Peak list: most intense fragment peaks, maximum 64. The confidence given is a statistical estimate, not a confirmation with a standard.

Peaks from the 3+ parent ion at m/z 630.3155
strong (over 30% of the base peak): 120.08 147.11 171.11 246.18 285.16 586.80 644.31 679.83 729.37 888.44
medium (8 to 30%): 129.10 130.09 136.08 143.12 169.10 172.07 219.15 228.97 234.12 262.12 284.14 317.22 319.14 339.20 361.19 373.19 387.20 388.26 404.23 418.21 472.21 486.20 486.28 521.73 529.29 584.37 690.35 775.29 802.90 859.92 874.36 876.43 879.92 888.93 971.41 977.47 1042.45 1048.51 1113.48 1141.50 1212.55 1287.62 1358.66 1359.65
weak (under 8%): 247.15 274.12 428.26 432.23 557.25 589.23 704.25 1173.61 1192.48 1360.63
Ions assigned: y1 +K 147.11, y2 +V 246.18, y3 +A 317.22, y4 +A 388.26, y6 +PV 584.37, y8++ +RD 428.26, y10++ +SD 529.29, y11++ +D 586.80, y12 +N[+0.9840] 1287.62, y12++ 644.31, y13 +A 1358.66, y13++ 679.83, y14++ +V 729.37, y15++ +F 802.90, y16++ +N 859.92, y17++ +G 888.44, b2 +IG 171.11, b3 +N 285.16, b4 +F 432.23, y1-H2O 129.10, y1-NH3 130.09, y17-NH3++ 879.92, a2 143.12, a4 404.23, internal GN 172.07, internal FV-CO 219.15, internal NF-CO 234.12, internal FV 247.15, internal NF 262.12, internal GNF 319.14, internal PVAA 339.20, internal NFV 361.19, internal GNFV 418.21, immonium F 120.08
Rank 1: IGNFVAN[+0.9840]DSDRDPVAAVK - 0.99
Formula: C81H129N23O29
Mass error: -4.2 ppm
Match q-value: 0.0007
Neutral mass: 1887.925 Da

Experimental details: Conditions of this sample: organism: Metallosphaera javensis; material: whole cells; treatment: none (host monoculture). The protein sample was treated with trypsin for digestion. How were the spectra acquired? On Orbitrap Exploris 480, using HCD.